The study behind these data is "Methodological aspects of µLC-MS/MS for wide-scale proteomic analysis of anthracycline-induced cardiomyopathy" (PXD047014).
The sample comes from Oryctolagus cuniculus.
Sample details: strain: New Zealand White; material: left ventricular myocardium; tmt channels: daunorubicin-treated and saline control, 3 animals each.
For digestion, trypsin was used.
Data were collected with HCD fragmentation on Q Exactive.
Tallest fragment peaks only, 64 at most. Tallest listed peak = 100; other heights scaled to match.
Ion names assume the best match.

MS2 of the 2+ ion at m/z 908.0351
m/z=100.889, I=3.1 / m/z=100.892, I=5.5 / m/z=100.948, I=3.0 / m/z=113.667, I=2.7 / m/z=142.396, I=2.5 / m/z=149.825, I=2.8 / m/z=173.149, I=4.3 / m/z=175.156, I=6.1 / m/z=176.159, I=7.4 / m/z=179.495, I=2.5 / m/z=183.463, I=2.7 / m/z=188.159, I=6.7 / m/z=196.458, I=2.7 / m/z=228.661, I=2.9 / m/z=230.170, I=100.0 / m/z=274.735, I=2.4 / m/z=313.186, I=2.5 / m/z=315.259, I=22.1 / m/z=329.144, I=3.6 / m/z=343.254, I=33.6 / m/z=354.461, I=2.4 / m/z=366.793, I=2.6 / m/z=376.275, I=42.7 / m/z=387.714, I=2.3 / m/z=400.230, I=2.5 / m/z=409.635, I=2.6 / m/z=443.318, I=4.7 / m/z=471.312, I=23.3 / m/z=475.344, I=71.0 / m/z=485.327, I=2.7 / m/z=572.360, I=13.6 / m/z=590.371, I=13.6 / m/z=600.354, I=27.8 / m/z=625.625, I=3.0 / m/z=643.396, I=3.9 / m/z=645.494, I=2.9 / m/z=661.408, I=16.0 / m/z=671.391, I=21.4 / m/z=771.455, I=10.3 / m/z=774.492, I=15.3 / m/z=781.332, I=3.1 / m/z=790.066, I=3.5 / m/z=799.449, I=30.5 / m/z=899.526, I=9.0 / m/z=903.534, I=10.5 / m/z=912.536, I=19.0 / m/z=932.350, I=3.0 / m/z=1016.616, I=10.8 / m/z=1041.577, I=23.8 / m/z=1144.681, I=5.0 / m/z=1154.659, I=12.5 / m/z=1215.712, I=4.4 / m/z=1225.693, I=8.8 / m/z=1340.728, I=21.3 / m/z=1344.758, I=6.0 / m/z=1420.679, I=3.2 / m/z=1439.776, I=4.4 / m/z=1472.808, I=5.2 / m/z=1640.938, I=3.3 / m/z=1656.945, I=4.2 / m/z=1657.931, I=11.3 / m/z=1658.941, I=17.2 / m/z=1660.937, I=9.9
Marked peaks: 376.275 = y1 +K[+229.1629], 475.344 = y2 +V, 590.371 = y3 +D, 661.408 = y4 +A, 774.492 = y5 +L, 903.534 = y6 +E, 1016.616 = y7 +L, 1144.681 = y8 +Q, 1215.712 = y9 +A, 1344.758 = y10 +E, 1472.808 = y11 +Q, 343.254 = b1 +[+229.1629]-L, 471.312 = b2 +Q, 600.354 = b3 +E, 671.391 = b4 +A, 799.449 = b5 +Q, 912.536 = b6 +L, 1041.577 = b7 +E, 1154.659 = b8 +L, 1225.693 = b9 +A, 1340.728 = b10 +D, 643.396 = y4-18, 315.259 = a1, 443.318 = a2, 572.360 = a3, 771.455 = a5, 899.526 = prec-17^2, 313.186 = internal-AQL, 329.144 = internal-QEA, 230.170 = cleaved tag
Best candidate: [+229.1629]-LQEAQLELADVK[+229.1629]
Confidence: 0.99
Formula: C75[13C]8H141N17[15N]2O25 | Mass error: +0.1 ppm | Intensity explained: 81% | Bonds covered: 11 of 11 | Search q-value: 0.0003 | Protein match: Protein phosphatase 1 regulatory subunit (PPP1R12B, A0A5F9CKM6) | Stretches of unproven order: none